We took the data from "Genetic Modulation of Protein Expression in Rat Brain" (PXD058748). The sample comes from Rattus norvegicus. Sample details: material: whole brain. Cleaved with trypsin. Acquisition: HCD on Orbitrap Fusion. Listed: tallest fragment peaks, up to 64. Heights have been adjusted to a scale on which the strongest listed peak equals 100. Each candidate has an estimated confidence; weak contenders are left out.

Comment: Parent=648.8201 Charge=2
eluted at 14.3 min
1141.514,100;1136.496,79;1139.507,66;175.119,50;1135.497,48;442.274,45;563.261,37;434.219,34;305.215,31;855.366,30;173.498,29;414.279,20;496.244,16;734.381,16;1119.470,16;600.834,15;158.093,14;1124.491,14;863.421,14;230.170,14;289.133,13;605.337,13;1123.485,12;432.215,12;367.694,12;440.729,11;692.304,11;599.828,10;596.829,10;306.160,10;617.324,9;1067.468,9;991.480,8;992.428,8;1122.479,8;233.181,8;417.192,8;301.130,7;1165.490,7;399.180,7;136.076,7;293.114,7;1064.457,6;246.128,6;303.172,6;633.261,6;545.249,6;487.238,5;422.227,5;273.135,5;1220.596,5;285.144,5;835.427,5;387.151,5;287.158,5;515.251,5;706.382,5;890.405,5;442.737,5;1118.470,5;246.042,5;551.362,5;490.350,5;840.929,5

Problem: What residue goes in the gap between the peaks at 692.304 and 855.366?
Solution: A difference of 163.062 is observed; it matches tyrosine (Y), residue mass 163.063.

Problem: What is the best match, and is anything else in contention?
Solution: (+304.21)-HYEEQMR - 99%

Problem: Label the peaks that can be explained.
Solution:
imm. Y: 136.08
y1-NH3+: 158.09
y1+: 175.12
y2-NH3+: 289.13
whole tag: 305.22
y2+: 306.16
EEQ internal: 387.15
a1+: 414.28
y3-NH3+: 417.19
b4++: 432.22
y3+: 434.22
b1+: 442.27
b5-H2O++: 487.24
b5++: 496.24
y4-H2O+: 545.25
y4+: 563.26
b2+: 605.34
y5+: 692.30
a3+: 706.38
b3+: 734.38
a4+: 835.43
y6+: 855.37
b4+: 863.42
b5+: 991.48

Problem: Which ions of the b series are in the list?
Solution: b1, b2, b3, b4 and b5.

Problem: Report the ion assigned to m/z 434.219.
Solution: That peak, m/z 434.219, is y3+: the last 3 residues (QMR), charge 1+.

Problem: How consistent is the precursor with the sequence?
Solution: Calculation gives m/z 648.8199, hence an error of +0.3 ppm.